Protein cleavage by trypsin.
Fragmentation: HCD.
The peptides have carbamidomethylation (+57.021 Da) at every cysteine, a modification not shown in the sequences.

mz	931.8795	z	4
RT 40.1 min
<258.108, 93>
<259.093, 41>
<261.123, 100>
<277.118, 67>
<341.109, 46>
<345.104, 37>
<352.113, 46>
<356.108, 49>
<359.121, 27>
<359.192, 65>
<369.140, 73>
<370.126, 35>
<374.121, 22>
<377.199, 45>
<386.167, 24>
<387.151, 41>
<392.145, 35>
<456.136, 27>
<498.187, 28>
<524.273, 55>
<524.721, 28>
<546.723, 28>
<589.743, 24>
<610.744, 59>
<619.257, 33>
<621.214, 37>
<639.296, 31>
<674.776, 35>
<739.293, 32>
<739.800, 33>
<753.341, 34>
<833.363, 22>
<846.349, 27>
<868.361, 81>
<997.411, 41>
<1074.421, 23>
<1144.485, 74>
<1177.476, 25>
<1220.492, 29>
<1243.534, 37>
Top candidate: HK(carb)EHEEEEEQEQEEDENPYVFEDNDFETK, doubtful, 35%
Neutral mass: 3723.489 Da
Peak assignments: 341.109 [int. DEN-H2O] | 345.104 [int. DND] | 356.108 [int. EED-H2O] | 359.121 [int. DEN] | 359.192 [y3-H2O+] | 369.140 [int. EEQ-H2O] | 374.121 [int. EED] | 377.199 [y3+] | 386.167 [int. QEQ] | 387.151 [int. EEQ] | 392.145 [int. FED] | 524.273 [y4+] | 610.744 [b9++] | 639.296 [y5+] | 674.776 [b10++] | 739.293 [b11++] | 739.800 [b11++ iso1] | 753.341 [y6+] | 833.363 [b6+] | 868.361 [y7+] | 997.411 [y8+] | 1074.421 [b8-NH3+] | 1144.485 [y9+] | 1220.492 [b9+] | 1243.534 [y10+]